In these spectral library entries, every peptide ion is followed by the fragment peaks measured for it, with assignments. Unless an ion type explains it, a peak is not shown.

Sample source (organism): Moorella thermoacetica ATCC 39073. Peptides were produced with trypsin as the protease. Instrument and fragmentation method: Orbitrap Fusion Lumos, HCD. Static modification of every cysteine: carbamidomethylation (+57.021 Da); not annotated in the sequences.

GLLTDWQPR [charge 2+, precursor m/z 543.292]
143.12;36 a2+
159.09;17 imm W
171.11;18 b2+
175.12;19 y1+
255.15;7 y2-NH3+
272.17;20 y2+
284.20;8 b3+
400.23;8 y3+
449.24;8 y7-H2O++
586.31;56 y4+
701.34;53 y5+
784.38;4 y6-H2O+
802.38;100 y6+
897.46;6 y7-H2O+
915.47;38 y7+
Certainty: high

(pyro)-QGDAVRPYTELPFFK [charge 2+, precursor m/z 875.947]
120.08;22 imm F
129.10;20 y1-H2O+
130.09;12 y1-NH3+
136.08;4 imm Y
147.11;21 y1+
217.13;16 internal PF-CO
245.13;21 internal PF
276.17;9 y2-H2O+
294.18;50 y2+
327.13;5 a4+
355.12;9 b4+
392.20;8 internal PFF
426.20;5 a5+
441.25;7 y3+
454.19;6 b5+
538.30;46 y4+
541.75;6 b10-H2O++
610.30;14 b6+
651.39;5 y5+
734.41;4 y12++
734.91;5 y12++ M+1
870.41;5 b8+
953.45;5 b9-H2O+
971.47;8 b9+
1072.51;15 a10+
1100.50;100 b10+
1141.59;8 y9+
1142.60;9 y9+ M+1
1185.59;26 a11+
1213.59;74 b11+
1429.71;30 a13+
1457.71;27 b13+
Certainty: high